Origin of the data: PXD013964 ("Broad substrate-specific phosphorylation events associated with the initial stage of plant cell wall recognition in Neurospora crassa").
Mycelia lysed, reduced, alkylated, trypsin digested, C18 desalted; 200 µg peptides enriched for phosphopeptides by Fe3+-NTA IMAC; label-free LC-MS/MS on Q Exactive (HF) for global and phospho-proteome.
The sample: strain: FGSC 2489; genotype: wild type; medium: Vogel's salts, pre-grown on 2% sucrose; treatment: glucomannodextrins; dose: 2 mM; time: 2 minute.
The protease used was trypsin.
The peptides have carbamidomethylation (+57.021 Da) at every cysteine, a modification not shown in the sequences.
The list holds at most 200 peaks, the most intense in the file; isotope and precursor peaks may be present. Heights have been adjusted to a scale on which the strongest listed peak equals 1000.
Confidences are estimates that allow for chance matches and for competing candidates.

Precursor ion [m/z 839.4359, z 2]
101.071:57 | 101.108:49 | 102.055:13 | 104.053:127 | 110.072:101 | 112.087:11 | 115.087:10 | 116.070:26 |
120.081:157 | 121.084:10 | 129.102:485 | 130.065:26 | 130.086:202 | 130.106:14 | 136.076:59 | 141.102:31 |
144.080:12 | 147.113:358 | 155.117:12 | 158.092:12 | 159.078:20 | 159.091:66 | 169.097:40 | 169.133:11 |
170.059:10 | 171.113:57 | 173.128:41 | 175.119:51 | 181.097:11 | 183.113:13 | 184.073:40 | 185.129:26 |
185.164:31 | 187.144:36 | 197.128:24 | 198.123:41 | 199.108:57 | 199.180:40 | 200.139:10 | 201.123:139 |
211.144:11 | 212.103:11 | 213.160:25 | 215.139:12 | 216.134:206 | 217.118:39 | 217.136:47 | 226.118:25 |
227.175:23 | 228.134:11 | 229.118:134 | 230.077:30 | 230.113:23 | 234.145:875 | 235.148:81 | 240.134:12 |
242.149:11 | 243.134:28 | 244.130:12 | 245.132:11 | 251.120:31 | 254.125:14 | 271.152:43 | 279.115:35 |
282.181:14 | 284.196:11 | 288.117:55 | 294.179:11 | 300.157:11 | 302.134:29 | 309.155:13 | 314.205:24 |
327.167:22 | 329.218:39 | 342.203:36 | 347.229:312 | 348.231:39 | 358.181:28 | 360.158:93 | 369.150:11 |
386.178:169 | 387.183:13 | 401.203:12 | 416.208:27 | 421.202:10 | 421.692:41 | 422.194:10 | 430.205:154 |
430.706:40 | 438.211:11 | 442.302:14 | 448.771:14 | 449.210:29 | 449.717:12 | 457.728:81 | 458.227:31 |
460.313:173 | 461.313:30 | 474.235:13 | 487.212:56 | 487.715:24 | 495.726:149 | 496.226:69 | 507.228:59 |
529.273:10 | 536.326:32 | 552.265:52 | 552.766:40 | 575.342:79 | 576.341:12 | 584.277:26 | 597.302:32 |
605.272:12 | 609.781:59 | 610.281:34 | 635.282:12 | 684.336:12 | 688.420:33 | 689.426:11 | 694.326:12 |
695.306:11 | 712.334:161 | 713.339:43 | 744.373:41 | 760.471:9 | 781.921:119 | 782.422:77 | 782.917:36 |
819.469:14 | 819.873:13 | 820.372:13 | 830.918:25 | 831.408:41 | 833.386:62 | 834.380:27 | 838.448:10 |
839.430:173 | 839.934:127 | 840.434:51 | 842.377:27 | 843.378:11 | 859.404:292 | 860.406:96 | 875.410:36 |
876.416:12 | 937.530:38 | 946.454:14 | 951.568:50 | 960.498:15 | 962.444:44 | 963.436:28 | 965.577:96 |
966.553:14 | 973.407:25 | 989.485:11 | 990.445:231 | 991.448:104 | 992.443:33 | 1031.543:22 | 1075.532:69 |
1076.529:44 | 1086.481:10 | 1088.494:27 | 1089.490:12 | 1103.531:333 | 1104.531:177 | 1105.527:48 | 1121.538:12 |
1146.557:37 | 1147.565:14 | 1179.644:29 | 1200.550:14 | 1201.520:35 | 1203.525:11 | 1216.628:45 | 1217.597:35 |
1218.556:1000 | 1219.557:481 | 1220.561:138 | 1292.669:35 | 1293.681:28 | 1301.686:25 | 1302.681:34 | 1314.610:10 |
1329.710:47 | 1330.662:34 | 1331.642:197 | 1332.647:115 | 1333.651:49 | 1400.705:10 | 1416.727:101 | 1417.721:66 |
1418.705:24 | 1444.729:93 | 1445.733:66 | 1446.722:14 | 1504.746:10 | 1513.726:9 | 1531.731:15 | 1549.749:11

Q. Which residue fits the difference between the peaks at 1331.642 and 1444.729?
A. Gap: 113.087 | Match: leucine or isoleucine (L/I) | Residue mass: 113.084

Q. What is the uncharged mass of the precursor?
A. Computed: 1676.857 Da. Method: (m/z − 1.00728) × 2.

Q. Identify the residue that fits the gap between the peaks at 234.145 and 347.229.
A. Subtraction gives 113.084, which matches the residue mass of leucine or isoleucine (L/I) (113.084).

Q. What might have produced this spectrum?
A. DNRPTQFMIDILSK, 99%

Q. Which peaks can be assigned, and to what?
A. [(101.071, "imm. Q"), (101.108, "imm. K"), (104.053, "imm. M"), (112.087, "imm. R-NH3"), (120.081, "imm. F"), (121.084, "imm. F+i"), (129.102, "y1-H2O"), (130.086, "y1-NH3"), (130.106, "y1-H2O+i"), (147.113, "y1"), (171.113, "int PT-CO"), (173.128, "int LS-CO"), (181.097, "int PT-H2O"), (183.113, "int LS-H2O"), (199.108, "int PT"), (199.180, "int IL-CO"), (201.123, "int LS"), (212.103, "int TQ-H2O"), (216.134, "y2-H2O"), (217.118, "y2-NH3"), (217.136, "int MI-CO"), (227.175, "int IL"), (229.118, "int ID"), (230.077, "b2"), (230.113, "int TQ"), (234.145, "y2"), (235.148, "y2+i"), (245.132, "int MI"), (251.120, "int FM-CO"), (271.152, "int NR"), (279.115, "int FM"), (309.155, "int PTQ-H2O"), (314.205, "int ILS"), (327.167, "int PTQ"), (329.218, "y3-H2O"), (342.203, "int IDI"), (347.229, "y3"), (348.231, "y3+i"), (358.181, "a3"), (360.158, "int MID"), (369.150, "b3-NH3"), (386.178, "b3"), (387.183, "b3+i"), (421.202, "b7-H2O^2"), (421.692, "b7-NH3^2"), (422.194, "b7-NH3^2+i"), (430.205, "b7^2"), (430.706, "b7^2+i"), (442.302, "y4-H2O"), (460.313, "y4"), (461.313, "y4+i"), (474.235, "int PTQF"), (487.212, "b8-NH3^2"), (487.715, "b8-NH3^2+i"), (495.726, "b8^2"), (496.226, "b8^2+i"), (507.228, "int FMID"), (552.265, "b9^2"), (552.766, "b9^2+i"), (575.342, "y5"), (576.341, "y5+i"), (584.277, "b5"), (605.272, "int PTQFM"), (609.781, "b10^2"), (610.281, "b10^2+i"), (688.420, "y6"), (689.426, "y6+i"), (694.326, "b6-H2O"), (695.306, "b6-NH3"), (712.334, "b6"), (713.339, "b6+i"), (781.921, "y13^2"), (782.422, "y13^2+i"), (782.917, "y13^2+2i"), (819.469, "y7"), (830.918, "precursor-NH3^2"), (831.408, "a7"), (839.430, "precursor^2"), (839.934, "precursor^2+i"), (840.434, "precursor^2+2i"), (842.377, "b7-NH3"), (843.378, "b7-NH3+i"), (859.404, "b7"), (860.406, "b7+i"), (962.444, "a8"), (990.445, "b8"), (991.448, "b8+i"), (992.443, "b8+2i"), (1075.532, "a9"), (1076.529, "a9+i"), (1103.531, "b9"), (1104.531, "b9+i"), (1105.527, "b9+2i"), (1200.550, "b10-H2O"), (1201.520, "b10-NH3"), (1218.556, "b10"), (1219.557, "b10+i"), (1220.561, "b10+2i"), (1314.610, "b11-NH3"), (1331.642, "b11"), (1332.647, "b11+i"), (1333.651, "b11+2i"), (1416.727, "a12"), (1417.721, "a12+i"), (1444.729, "b12"), (1445.733, "b12+i")]

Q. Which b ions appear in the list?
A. b2, b3, b5, b6, b7, b8, b9, b10, b11 and b12.

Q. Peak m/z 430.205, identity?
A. The peak at m/z 430.205 comes from b7^2, that is, the first 7 residues (DNRPTQF), charge 2+.

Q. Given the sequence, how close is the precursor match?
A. Theoretical m/z 839.4351; mass error +1.0 ppm.

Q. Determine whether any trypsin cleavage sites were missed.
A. None were missed.